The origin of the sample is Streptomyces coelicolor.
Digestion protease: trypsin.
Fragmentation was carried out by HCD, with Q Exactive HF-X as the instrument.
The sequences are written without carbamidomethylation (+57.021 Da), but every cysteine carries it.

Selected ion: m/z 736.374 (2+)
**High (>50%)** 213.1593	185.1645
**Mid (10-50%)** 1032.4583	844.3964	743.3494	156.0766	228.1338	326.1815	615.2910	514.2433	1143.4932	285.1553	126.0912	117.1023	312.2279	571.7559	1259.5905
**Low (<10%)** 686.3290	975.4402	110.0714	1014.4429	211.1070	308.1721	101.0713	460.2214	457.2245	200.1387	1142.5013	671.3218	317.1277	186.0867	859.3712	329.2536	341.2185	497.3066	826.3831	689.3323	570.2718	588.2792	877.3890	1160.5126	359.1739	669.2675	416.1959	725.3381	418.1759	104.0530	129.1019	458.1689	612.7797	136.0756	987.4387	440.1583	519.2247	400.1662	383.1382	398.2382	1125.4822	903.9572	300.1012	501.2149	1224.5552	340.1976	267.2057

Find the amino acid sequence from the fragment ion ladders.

Precursor m/z 736.374 at 2+ works out to 1470.733 Da neutral mass.

y ladder, read from the C-terminal end, beginning with water plus a proton (19.018):
y1 156.0766: +137.0588 = H
y 326.1815: +170.1049 = possibly A + V, or G + L/I
y 457.2245: +131.0430 = M
y 514.2433: +57.0188 = G
y 615.2910: +101.0477 = T
y 686.3290: +71.0380 = A
y 743.3494: +57.0204 = G
y 844.3964: +101.0470 = T
y 975.4402: +131.0438 = M
y 1032.4583: +57.0181 = G
y 1160.5126: +128.0543 = Q
y 1259.5905: +99.0779 = V
Final y -> MH+: 212.15 = possibly L/I + V

The b series is read from the N-terminus and starts from a proton (1.007):
b2 213.1593: +212.1520 = possibly L/I + V
b3 312.2279: +99.0686 = V
b5 497.3066: +185.0787 = possibly A + N, or G + Q

Sequence with mass gaps: {212.1520}VQGMTGATGM{170.1049}H.

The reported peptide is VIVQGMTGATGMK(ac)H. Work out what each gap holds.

- VI: calculated 212.152, observed 212.1520
- K(ac): calculated 170.106, observed 170.1049
Peptide mass: 1470.732 Da (calculated).

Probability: 99%
Peak labels:
213.1593 → b2
185.1645 → a2
1032.4583 → y10
844.3964 → y8
743.3494 → y7
156.0766 → y1
228.1338 → internal VQ
326.1815 → y2
615.2910 → y5
514.2433 → y4
1143.4932 → y11-NH3
285.1553 → internal VQG
126.0912 → immonium K(ac)-NH3
312.2279 → b3
571.7559 → y11-H2O^2
1259.5905 → y12
686.3290 → y6
975.4402 → y9
110.0714 → immonium H
1014.4429 → y10-H2O
308.1721 → y2-H2O
101.0713 → immonium Q
460.2214 → internal TGMK(ac)
457.2245 → y3
200.1387 → internal VQ-CO
1142.5013 → y11-H2O
317.1277 → internal QGM
186.0867 → internal QG
341.2185 → internal IVQ
497.3066 → b5
826.3831 → y8-H2O
1160.5126 → y11
359.1739 → internal GMK(ac)
416.1959 → internal VQGM
725.3381 → y7-H2O
418.1759 → internal QGMT
104.0530 → immonium M
398.2382 → internal IVQG